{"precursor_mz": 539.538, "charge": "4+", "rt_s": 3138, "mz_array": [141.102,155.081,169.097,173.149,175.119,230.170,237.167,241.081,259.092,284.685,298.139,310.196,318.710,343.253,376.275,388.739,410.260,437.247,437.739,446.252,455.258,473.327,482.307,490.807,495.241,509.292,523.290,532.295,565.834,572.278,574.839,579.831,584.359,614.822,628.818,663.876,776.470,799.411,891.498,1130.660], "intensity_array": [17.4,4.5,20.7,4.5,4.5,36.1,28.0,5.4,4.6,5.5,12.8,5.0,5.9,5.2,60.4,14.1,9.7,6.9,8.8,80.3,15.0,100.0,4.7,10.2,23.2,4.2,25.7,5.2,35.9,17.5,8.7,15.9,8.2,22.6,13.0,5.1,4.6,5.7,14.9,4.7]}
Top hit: [TMT6plex]-IHRAS[Phospho]DPGLPAEEPK[TMT6plex]
Confidence: firm
Calculated monoisotopic mass: 2154.1240 Da; Matched intensity: 77%; Bond coverage: 7 of 14; Taxon: Homo sapiens; Precursor neutral mass: 2154.123 Da; Order taken from the database: H2-R3, A4-D6, P7-G8, P10-E13
Ions assigned:
internal PA-CO 141.102
internal PG 155.081
internal PA 169.097
whole tag 230.170
y2++ 237.167
internal EE-H2O 241.081
internal EE 259.092
internal PAE 298.139
b3-NH3++ 310.196
b3++ 318.710
b1+ 343.253
y1+ 376.275
b5-H3PO4++ 388.739
b6-H3PO4++ 446.252
y2+ 473.327
b6++ 495.241
b8-H3PO4++ 523.290
b8++ 572.278
b9-H3PO4++ 579.831
y3-H2O+ 584.359
b9++ 628.818
b11-H3PO4++ 663.876
b5-H3PO4+ 776.470
b6-H3PO4+ 891.498

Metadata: The sample was obtained from Homo sapiens. Proteins were subjected to digestion with trypsin. Run on Q Exactive.